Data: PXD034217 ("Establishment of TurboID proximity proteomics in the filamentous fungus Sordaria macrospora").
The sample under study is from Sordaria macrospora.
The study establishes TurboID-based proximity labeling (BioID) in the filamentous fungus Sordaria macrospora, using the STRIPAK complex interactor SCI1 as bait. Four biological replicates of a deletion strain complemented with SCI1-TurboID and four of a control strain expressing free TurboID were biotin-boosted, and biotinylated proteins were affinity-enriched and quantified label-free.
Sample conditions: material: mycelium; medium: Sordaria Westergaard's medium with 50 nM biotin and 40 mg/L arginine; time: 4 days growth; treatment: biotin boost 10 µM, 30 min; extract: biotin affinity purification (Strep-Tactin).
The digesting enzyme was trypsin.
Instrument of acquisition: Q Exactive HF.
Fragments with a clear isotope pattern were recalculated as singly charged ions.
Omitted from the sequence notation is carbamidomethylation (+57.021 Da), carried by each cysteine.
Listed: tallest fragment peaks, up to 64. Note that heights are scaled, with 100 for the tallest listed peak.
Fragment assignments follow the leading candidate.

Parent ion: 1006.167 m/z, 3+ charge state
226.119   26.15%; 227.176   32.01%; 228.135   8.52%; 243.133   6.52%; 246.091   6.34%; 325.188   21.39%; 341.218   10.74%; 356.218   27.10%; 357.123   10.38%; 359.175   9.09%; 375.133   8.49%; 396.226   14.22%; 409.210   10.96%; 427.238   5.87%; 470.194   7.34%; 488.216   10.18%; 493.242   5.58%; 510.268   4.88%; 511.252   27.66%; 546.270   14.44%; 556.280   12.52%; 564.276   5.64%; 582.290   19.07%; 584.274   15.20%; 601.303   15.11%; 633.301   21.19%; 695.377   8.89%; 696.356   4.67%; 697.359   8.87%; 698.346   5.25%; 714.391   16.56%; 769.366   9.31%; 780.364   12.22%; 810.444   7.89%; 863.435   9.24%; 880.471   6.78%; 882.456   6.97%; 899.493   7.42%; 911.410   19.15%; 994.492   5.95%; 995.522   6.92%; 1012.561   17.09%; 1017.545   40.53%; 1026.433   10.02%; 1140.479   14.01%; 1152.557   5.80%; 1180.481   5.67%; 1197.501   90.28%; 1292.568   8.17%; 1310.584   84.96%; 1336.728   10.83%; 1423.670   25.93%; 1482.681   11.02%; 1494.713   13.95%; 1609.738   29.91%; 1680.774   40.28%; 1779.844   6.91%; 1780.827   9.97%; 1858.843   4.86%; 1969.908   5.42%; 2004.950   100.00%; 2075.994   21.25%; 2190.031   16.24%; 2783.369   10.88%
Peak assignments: 226.12 [int(PQ)]; 227.18 [b2]; 228.14 [int(NL)]; 243.13 [int(LE)]; 246.09 [int(MN)]; 325.19 [int(PQV)]; 341.22 [int(NLL)]; 356.22 [b3]; 357.12 [int(EMN-H2O)]; 359.18 [int(MNL)]; 375.13 [int(EMN)]; 396.23 [int(LNAP)]; 409.21 [y3]; 488.22 [int(LEMN)]; 511.25 [int(PQVAD)]; 546.27 [y4]; 582.29 [int(PQVADA)]; 584.27 [b5-NH3]; 601.30 [b5]; 633.30 [y5]; 697.36 [b6-NH3]; 714.39 [b6]; 780.36 [y6]; 810.44 [b7-NH3]; 911.41 [y7]; 995.52 [b9-NH3]; 1012.56 [b9]; 1026.43 [y8]; 1140.48 [y9]; 1180.48 [y10-NH3]; 1197.50 [y10]; 1292.57 [y11-H2O]; 1310.58 [y11]; 1336.73 [b12]; 1423.67 [y12]; 1494.71 [y13]; 1609.74 [y14]; 1680.77 [y15]; 1779.84 [y16]; 2004.95 [y18]; 2075.99 [y19]; 2190.03 [y20]
First choice: LLEMNLLNAPQVADAILGNDMFSHFDK, probability 99%
Calculated mass: 3015.4834 Da
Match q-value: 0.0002
Protein's organism: Sordaria macrospora
Precursor neutral mass: 3015.479 Da
Order not fixed by the main ion series: M4-N5, P10-Q11, F25-K27